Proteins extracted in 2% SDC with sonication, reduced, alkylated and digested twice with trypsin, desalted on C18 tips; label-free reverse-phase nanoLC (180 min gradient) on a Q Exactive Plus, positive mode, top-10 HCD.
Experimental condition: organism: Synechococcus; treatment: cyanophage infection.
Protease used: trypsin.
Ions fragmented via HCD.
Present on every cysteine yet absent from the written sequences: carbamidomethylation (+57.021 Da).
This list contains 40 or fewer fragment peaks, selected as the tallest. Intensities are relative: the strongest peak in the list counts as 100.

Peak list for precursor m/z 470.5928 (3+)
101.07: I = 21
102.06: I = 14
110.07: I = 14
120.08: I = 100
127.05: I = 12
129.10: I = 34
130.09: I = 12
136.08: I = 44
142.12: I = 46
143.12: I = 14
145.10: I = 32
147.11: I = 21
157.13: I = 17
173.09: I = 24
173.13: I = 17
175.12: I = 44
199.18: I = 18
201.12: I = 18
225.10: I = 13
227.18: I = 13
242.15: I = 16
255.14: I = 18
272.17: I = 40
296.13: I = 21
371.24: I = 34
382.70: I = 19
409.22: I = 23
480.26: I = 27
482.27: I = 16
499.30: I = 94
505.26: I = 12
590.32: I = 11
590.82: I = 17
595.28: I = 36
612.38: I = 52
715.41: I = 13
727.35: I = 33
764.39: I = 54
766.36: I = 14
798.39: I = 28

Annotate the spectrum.
175.12: y(1)
272.17: y(2)
371.24: y(3)
499.30: y(4)
612.38: y(5)
225.10: b(2)
296.13: b(3)
409.22: b(4)
727.35: b(7)
798.39: b(8)
255.14: y(2)-NH3
482.27: y(4)-NH3
242.15: internal-IQ
101.07: imm Q
110.07: imm H
120.08: imm F

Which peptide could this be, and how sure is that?
SHAIFNGAIQVPR - 0.99

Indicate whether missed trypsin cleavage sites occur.
It has none.

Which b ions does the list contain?
b2, b3, b4, b7 and b8.

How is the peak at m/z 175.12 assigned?
m/z 175.12 corresponds to y(1), i.e. the last residue (R), charge 1+.